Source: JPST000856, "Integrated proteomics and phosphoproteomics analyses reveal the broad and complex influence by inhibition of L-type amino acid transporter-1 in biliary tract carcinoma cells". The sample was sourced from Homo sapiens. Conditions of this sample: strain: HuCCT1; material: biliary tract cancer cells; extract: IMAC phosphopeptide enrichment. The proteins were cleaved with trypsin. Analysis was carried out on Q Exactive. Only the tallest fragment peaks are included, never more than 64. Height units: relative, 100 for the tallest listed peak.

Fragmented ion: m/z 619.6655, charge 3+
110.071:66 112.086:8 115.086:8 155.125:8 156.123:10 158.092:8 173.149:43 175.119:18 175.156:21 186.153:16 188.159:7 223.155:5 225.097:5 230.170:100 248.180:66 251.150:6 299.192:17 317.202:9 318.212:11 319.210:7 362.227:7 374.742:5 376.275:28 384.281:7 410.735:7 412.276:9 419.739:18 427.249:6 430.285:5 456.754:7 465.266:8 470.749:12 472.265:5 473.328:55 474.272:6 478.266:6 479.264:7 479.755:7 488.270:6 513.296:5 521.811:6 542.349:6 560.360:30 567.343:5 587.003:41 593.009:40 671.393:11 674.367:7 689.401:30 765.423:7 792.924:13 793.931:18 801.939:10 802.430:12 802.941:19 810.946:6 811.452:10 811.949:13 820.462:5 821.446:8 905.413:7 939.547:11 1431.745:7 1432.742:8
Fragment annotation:
110.071,imm H
112.086,imm R-NH3
230.170,cleaved tag
317.202,b1
362.227,b4^2+
376.275,y1
410.735,b5-H2O^2+
412.276,b2-H2O
419.739,b5^2+
430.285,b2
473.328,y2
479.264,b6-H2O^2+
479.755,b6-NH3^2+
488.270,b6^2+
542.349,y3-H3PO4
567.343,b3
587.003,parent-H3PO4^3+
671.393,y4-H3PO4
820.462,b5-H2O
821.446,b5-NH3
Peptide: (+229.16)-SIHRDHIES(+79.97)PK(+229.16) - 70% or (+229.16)-S(+79.97)IHRDHIESPK(+229.16) - 25%
Localization is not certain.
Organism: Homo sapiens